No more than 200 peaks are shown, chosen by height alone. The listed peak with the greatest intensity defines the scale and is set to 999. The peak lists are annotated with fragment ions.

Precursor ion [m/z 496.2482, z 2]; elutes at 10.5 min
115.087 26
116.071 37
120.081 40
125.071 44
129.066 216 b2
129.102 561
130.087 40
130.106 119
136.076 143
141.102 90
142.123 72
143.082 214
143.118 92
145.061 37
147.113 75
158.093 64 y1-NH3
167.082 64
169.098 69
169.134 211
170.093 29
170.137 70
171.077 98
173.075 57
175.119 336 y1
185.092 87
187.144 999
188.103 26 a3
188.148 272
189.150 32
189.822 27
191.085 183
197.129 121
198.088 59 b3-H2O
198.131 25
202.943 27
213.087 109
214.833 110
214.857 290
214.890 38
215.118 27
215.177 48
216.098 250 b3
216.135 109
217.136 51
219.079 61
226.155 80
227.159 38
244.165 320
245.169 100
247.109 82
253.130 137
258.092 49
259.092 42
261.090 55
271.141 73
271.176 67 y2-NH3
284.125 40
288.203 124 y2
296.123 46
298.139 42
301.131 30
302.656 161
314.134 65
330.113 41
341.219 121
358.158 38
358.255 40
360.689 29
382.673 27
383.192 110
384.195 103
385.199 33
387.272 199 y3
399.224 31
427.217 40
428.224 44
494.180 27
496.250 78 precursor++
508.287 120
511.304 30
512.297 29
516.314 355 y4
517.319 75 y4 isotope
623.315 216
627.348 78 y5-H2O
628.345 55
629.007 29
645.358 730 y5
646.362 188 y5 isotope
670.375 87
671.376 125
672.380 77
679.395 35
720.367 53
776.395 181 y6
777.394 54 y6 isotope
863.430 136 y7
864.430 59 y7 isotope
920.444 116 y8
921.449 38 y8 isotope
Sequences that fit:
1. AGSMEEVLR, 99%
Mods: none; Calculated monoisotopic mass: 990.4804 Da; Mass error: +1.4 ppm; Cleavages seen: 8 of 8; Protein match: glycerate dehydrogenase (BRADI_3g00330v3, A0A0Q3J335); Neutral mass: 990.482 Da

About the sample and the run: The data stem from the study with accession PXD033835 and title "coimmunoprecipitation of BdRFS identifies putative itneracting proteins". The biological material was derived from Brachypodium distachyon. enzyme=trypsin. Recorded with HCD fragmentation (instrument: Q Exactive HF).